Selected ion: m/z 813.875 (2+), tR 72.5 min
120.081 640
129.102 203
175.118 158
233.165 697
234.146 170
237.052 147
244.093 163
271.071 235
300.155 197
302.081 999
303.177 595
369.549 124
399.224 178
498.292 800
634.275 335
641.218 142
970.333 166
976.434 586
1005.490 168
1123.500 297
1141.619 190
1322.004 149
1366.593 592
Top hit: FINEFNDISEDQR
Probability correct: 0.99
Other candidates: none found
Mods: none
Molecular formula: C70H103N19O26
Calculated monoisotopic mass: 1625.7322 Da
Matched intensity: 51%
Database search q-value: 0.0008
From protein: Cytoplasmic protein (BSQ49_05745, A0A3S6QPY4)
Location: 21-33
Species: Liquorilactobacillus hordei
Neutral mass: 1625.735 Da
Order taken from the database: F1-I2, N3-E4, N6-I8, S9-D11
Peak assignments:
- 120.081: immonium F
- 175.118: y1+
- 233.165: a2+
- 244.093: int NE
- 303.177: y2+
- 634.275: y5+
- 976.434: y8+
- 1123.500: y9+
- 1366.593: y11+

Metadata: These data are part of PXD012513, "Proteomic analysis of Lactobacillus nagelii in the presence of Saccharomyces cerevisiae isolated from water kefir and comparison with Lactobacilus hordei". Recorded for this sample: organism: Liquorilactobacillus hordei; strain: TMW 1.1822; material: whole culture cells; treatment: none (single culture); time: 10 hour; medium: water kefir medium. The peptides come from proteins digested with trypsin. Instrument and fragmentation method: Q Exactive HF, HCD.